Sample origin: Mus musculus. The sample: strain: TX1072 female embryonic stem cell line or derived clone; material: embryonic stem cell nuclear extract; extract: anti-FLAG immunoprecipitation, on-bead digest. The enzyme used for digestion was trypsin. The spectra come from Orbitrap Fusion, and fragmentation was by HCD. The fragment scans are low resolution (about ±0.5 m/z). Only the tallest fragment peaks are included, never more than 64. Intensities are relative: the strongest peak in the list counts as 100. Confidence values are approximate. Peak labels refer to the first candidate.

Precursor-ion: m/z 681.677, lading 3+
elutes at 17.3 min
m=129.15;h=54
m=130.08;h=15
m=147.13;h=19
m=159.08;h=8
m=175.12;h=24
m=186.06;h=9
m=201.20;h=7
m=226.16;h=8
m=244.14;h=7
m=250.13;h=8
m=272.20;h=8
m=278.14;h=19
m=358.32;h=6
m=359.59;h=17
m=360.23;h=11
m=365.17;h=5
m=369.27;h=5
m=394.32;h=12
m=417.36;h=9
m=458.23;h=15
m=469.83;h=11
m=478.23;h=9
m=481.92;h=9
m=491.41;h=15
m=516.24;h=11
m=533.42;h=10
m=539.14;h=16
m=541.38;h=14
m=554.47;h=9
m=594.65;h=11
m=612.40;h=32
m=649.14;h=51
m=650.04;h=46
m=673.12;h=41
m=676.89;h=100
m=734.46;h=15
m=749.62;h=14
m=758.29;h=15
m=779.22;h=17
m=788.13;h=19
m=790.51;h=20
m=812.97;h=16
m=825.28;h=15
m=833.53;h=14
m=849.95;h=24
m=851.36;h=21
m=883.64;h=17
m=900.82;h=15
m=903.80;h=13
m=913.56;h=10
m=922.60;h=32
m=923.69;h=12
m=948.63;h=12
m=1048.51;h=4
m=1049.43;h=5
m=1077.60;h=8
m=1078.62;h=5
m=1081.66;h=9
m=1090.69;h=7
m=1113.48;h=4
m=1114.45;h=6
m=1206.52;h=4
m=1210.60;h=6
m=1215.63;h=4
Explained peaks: 147.13 is y1 | 278.14 is y2 | 478.23 is y4 | 734.46 is y6 | 833.53 is y7 | 417.36 is y7²⁺ | 481.92 is y8²⁺ | 1077.60 is y9 | 539.14 is y9²⁺ | 360.23 is y9³⁺ | 825.28 is y15²⁺ | 922.60 is y17²⁺ | 394.32 is b4 | 1081.66 is b11 | 541.38 is b11²⁺ | 1210.60 is b12 | 883.64 is b17²⁺ | 673.12 is y12-H2O²⁺ | 913.56 is y17-H2O²⁺ | 129.15 is y1-H2O or b3²⁺ | 1078.62 is y9+i
Suggested sequence: AKGHSLSDGLDEVQKAEMK [99%]
Modified residues: none; Molecular formula: C85H143N25O31S; Theoretical neutral mass: 2042.0103 Da; Backbone bonds with an ion: 9 of 18; From protein: Metaxin-2 (Mtx2, O88441); Protein's organism: Mus musculus; Observed mass: 2042.009 Da